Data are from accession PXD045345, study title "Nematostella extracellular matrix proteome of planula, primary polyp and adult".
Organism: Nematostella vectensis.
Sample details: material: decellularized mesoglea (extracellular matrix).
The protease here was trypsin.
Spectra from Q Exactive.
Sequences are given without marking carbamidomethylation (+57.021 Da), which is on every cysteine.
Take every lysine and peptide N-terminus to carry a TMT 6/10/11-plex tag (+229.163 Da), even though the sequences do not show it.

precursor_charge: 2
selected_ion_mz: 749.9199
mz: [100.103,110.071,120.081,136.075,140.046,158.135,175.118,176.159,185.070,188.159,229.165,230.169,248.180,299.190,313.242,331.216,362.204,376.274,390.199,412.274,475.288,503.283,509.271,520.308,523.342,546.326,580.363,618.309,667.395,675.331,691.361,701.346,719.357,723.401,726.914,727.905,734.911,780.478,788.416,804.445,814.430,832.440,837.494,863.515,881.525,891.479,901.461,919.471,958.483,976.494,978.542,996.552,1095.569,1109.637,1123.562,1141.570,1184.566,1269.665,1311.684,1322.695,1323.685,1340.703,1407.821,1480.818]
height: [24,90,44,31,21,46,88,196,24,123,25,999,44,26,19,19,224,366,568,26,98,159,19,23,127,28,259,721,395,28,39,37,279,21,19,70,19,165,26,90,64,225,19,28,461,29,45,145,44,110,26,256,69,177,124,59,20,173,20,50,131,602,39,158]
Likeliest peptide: CIN[+0.9840]TLSGFK - medium, 70%
Measured neutral mass: 1497.825 Da
Fragment ions: y_1 = 376.274 | y_2 = 523.342 | y_3 = 580.363 | y_4 = 667.395 | y_5 = 780.478 | y_6 = 881.525 | y_7 = 996.552 | y_8 = 1109.637 | b_1 = 390.199 | b_2 = 503.283 | b_3 = 618.309 | b_4 = 719.357 | b_5 = 832.440 | b_6 = 919.471 | b_7 = 976.494 | b_8 = 1123.562 | y_6-H2O = 863.515 | y_7-H2O = 978.542 | b_4-H2O = 701.346 | b_5-H2O = 814.430 | b_6-H2O = 901.461 | b_7-H2O = 958.483 | a_1 = 362.204 | a_2 = 475.288 | a_4 = 691.361 | a_5 = 804.445 | a_6 = 891.479 | a_8 = 1095.569 | immonium F = 120.081 | tag ion = 230.169